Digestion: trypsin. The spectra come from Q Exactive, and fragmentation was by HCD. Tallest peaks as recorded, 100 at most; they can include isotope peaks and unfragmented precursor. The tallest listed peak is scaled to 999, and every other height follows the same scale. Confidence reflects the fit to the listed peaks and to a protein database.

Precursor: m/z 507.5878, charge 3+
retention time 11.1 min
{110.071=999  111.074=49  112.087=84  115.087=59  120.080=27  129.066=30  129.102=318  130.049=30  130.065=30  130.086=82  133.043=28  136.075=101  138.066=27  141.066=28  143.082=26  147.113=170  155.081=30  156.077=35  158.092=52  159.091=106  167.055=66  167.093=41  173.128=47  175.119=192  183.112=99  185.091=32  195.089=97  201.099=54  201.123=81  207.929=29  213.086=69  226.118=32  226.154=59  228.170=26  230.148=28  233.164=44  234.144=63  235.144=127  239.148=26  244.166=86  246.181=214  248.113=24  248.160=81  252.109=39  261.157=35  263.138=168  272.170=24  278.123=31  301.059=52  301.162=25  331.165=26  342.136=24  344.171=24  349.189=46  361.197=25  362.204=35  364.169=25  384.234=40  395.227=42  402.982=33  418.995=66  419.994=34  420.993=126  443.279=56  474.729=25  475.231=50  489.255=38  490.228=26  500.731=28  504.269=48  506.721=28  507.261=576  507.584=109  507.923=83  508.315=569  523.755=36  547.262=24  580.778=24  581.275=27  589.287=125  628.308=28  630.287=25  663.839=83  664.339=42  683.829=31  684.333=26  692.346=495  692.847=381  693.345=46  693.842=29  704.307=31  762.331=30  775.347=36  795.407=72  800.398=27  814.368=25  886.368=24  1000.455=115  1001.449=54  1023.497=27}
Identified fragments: 175.12 = y1 +R; 361.20 = y2 +W; 475.23 = y3 +N; 589.29 = y4 +N; 704.31 = y5 +D; 775.35 = y6 +A; 1000.46 = y8 +PQ; 500.73 = y8²⁺; 628.31 = y10²⁺ +VR; 663.84 = y11²⁺ +A; 692.35 = y12²⁺ +G; 195.09 = b2 +HG; 523.76 = b10²⁺; 580.78 = b11²⁺ +N; 158.09 = y1-NH3; 344.17 = y2-NH3; 886.37 = y7-NH3; 683.83 = y12-NH3²⁺; 248.11 = b3-H2O; 504.27 = b5-NH3; 301.16 = b6-NH3²⁺; 167.09 = a2; 507.58 = parent³⁺; 129.07 = int. GA; 226.12 = int. PQ; 384.23 = int. GAVR; 110.07 = imm(H); 112.09 = imm(R-NH3); 159.09 = imm(W); 111.07 = imm(H)+i; 507.92 = parent³⁺+i; 581.28 = b11²⁺+i; 664.34 = y11²⁺+i; 684.33 = y12-NH3²⁺+i; 692.85 = y12²⁺+i; 693.35 = y12²⁺+2i; 693.84 = y12²⁺+3i
Candidates, best first:
1. HGAVRPQADNNWR (99%)
Mods: none
Calculated mass: 1519.7393 Da
Error: +1.5 ppm
Matched intensity: 45%
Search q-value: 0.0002